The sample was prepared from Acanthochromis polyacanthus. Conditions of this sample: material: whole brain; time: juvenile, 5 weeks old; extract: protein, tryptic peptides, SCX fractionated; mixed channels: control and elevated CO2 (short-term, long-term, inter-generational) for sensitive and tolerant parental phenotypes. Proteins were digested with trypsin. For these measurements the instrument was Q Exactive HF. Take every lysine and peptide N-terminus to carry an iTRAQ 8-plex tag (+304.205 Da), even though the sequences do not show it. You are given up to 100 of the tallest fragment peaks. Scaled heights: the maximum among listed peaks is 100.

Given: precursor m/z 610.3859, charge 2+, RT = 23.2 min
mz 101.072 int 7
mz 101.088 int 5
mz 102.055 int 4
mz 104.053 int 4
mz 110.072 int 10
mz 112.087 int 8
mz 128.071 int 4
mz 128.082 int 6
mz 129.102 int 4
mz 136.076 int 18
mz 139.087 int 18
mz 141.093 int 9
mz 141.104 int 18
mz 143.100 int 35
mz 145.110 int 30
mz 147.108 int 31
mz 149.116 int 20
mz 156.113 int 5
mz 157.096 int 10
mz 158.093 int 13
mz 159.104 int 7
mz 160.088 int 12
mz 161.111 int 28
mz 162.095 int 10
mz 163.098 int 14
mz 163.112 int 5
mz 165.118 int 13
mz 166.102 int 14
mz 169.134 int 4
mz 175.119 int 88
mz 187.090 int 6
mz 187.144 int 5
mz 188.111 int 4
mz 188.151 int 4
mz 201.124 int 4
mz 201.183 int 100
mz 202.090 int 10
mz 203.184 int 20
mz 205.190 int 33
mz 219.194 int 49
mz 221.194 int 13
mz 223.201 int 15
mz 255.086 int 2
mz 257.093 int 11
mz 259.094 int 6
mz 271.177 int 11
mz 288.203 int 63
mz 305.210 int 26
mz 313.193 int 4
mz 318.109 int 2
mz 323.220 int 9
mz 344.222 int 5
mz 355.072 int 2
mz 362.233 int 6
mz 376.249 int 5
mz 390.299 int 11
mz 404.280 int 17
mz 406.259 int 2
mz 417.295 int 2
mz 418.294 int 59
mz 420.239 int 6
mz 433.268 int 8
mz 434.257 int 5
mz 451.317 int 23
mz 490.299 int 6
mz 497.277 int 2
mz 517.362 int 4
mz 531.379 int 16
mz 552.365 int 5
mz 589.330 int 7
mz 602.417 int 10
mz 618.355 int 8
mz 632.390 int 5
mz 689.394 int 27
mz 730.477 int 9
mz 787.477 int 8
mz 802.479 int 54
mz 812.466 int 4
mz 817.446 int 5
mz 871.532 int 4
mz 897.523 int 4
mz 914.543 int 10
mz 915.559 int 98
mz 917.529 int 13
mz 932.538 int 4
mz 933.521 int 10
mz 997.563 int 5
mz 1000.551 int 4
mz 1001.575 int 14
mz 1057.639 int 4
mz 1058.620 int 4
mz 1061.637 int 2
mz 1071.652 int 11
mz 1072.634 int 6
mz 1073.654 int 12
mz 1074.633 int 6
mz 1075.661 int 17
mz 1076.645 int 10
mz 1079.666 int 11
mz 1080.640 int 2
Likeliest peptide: LLAQTTLR (0.99)
Calculated mass: 1218.7603 Da; Intensity explained: 29%; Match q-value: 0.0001; Measured neutral mass: 1218.757 Da; Order taken from the database: none
Matched peaks:
m/z 175.119: y1
m/z 288.203: y2
m/z 418.294: b1
m/z 802.479: y7
m/z 689.394: y6
m/z 305.210: cleaved tag
m/z 531.379: b2
m/z 158.093: y1-NH3
m/z 390.299: a1
m/z 271.177: y2-NH3
m/z 602.417: b3
m/z 730.477: b4
m/z 112.087: imm R-NH3
m/z 618.355: y5
m/z 101.072: imm Q
m/z 490.299: y4